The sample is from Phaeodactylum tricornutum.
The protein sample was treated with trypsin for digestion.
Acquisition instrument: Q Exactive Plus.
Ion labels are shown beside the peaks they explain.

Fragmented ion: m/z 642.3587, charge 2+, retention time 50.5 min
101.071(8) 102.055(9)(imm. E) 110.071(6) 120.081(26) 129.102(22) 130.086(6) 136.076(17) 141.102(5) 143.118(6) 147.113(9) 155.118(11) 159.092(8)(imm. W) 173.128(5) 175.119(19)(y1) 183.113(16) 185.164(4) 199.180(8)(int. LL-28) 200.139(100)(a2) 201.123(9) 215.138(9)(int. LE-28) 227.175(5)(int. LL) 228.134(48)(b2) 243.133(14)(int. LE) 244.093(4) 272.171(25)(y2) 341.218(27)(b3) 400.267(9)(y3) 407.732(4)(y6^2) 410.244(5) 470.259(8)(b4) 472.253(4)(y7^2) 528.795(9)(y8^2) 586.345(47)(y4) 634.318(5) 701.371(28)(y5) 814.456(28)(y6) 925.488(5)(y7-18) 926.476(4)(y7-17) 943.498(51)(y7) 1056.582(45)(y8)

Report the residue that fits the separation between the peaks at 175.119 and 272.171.
A residue mass of 97.053, that of proline (P), matches the observed gap of 97.052.

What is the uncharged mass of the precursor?
1282.703 Da, i.e. (m/z − 1.00728) × 2.

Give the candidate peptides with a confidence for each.
NLLEIDWKPR, 0.99

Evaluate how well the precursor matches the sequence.
The calculated m/z comes out at 642.3590, for an error of -0.4 ppm.

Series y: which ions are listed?
y1, y2, y3, y4, y5, y6, y7 and y8.